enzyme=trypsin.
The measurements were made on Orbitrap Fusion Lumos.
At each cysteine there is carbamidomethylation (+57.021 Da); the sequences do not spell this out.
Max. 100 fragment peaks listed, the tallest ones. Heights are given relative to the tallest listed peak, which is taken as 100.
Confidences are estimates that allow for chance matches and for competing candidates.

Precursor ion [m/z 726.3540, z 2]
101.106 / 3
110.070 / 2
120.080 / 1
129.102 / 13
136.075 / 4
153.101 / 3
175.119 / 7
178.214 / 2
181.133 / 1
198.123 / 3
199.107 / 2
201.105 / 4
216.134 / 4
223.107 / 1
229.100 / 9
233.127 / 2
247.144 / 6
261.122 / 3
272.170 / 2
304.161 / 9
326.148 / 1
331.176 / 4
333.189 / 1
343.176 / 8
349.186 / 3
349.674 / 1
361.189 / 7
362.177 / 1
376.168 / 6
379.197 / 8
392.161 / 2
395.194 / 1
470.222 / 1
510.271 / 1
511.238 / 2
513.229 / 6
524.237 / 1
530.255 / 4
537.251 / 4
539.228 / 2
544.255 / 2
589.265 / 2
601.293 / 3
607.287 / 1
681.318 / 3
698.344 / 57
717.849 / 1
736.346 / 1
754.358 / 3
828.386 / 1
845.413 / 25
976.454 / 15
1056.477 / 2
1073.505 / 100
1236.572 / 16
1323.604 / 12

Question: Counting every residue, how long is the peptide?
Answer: 12 residues.

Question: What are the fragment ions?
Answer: 101.11 a1, 120.08 immonium F, 136.08 immonium Y, 175.12 y1, 198.12 b2-H2O, 199.11 b2-NH3, 201.11 int(PM-CO), 216.13 b2, 229.10 int(PM), 233.13 int(YP-CO), 261.12 int(YP), 304.16 y2, 349.67 y6++, 361.19 b3-H2O, 376.17 int(PMF), 379.20 b3, 392.16 int(YPM), 395.19 int(PAPE), 513.23 y4-NH3, 524.24 int(PAPEE), 530.26 y4, 539.23 int(YPMF), 544.26 int(PMFPA), 601.29 y5, 607.29 b5, 681.32 y6-NH3, 698.34 y6, 736.35 b6-H2O, 754.36 b6, 828.39 y7-NH3, 845.41 y7, 976.45 y8, 1056.48 y9-NH3, 1073.51 y9, 1236.57 y10, 1323.60 y11

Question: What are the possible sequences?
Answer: KSYPMFPAPEER - near certain

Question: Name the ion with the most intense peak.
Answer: m/z 1073.505: y9, the last 9 residues (PMFPAPEER), charge 1+.

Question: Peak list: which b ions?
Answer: b2, b3, b5 and b6.

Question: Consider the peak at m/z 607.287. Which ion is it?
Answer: The peak at m/z 607.287 is assigned to b5, which represents the first 5 residues (KSYPM), charge 1+.

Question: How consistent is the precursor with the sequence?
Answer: The m/z calculates to 726.3530, so the error is +1.3 ppm.